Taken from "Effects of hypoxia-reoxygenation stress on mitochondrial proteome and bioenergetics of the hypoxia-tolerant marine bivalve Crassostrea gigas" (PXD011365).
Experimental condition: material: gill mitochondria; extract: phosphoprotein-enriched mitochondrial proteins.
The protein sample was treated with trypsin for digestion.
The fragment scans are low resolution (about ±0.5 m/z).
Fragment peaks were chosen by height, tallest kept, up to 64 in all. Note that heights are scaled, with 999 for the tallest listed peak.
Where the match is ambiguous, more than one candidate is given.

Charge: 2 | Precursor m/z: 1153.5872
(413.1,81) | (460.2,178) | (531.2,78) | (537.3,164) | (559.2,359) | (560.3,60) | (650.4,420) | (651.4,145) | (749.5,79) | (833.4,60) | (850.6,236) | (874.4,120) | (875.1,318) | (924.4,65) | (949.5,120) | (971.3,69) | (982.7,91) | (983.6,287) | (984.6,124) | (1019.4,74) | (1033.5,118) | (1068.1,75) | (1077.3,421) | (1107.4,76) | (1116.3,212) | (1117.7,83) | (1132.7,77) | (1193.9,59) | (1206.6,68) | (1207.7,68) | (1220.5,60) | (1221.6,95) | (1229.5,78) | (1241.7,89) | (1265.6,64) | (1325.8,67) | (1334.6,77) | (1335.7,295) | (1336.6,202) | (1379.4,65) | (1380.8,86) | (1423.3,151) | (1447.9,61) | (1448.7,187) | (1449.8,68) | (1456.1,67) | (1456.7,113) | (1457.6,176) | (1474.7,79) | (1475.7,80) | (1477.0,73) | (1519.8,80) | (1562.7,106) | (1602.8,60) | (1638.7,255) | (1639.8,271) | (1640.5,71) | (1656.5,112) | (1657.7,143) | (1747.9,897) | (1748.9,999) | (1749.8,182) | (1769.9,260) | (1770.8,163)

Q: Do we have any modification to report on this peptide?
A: Yes, this peptide carries cyclisation to pyroglutamate on the N-terminus.

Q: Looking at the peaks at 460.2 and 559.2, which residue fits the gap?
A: The observed gap, 99.0, agrees with the residue mass of valine (V), 99.1.

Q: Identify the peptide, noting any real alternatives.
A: (pyro)-QGQYVPMAIEEQVTVIYAGVK (prob. 0.99)

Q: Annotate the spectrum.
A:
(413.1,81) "?" | (460.2,178) "b4+" | (531.2,78) "a5+" | (537.3,164) "y5+" | (559.2,359) "b5+" | (560.3,60) "b5+ 13C" | (650.4,420) "y6+" | (651.4,145) "y6+ 13C" | (749.5,79) "y7+" | (833.4,60) "y8-NH3+" | (850.6,236) "y8+" | (874.4,120) "y16++" | (875.1,318) "?" | (924.4,65) "y17++" | (949.5,120) "y9+" | (971.3,69) "b9+" | (982.7,91) "?" | (983.6,287) "?" | (984.6,124) "?" | (1019.4,74) "?" | (1033.5,118) "?" | (1068.1,75) "?" | (1077.3,421) "?" | (1107.4,76) "?" | (1116.3,212) "?" | (1117.7,83) "?" | (1132.7,77) "?" | (1193.9,59) "?" | (1206.6,68) "y11+" | (1207.7,68) "?" | (1220.5,60) "?" | (1221.6,95) "?" | (1229.5,78) "b11+" | (1241.7,89) "?" | (1265.6,64) "?" | (1325.8,67) "?" | (1334.6,77) "?" | (1335.7,295) "y12+" | (1336.6,202) "y12+ 13C" | (1379.4,65) "?" | (1380.8,86) "?" | (1423.3,151) "?" | (1447.9,61) "?" | (1448.7,187) "y13+" | (1449.8,68) "y13+ 13C" | (1456.1,67) "?" | (1456.7,113) "b13+" | (1457.6,176) "?" | (1474.7,79) "?" | (1475.7,80) "?" | (1477.0,73) "?" | (1519.8,80) "y14+" | (1562.7,106) "?" | (1602.8,60) "?" | (1638.7,255) "b15-H2O+" | (1639.8,271) "b15-H2O+ 13C" | (1640.5,71) "?" | (1656.5,112) "?" | (1657.7,143) "?" | (1747.9,897) "y16+" | (1748.9,999) "y16+ 13C" | (1749.8,182) "?" | (1769.9,260) "b16+" | (1770.8,163) "b16+ 13C"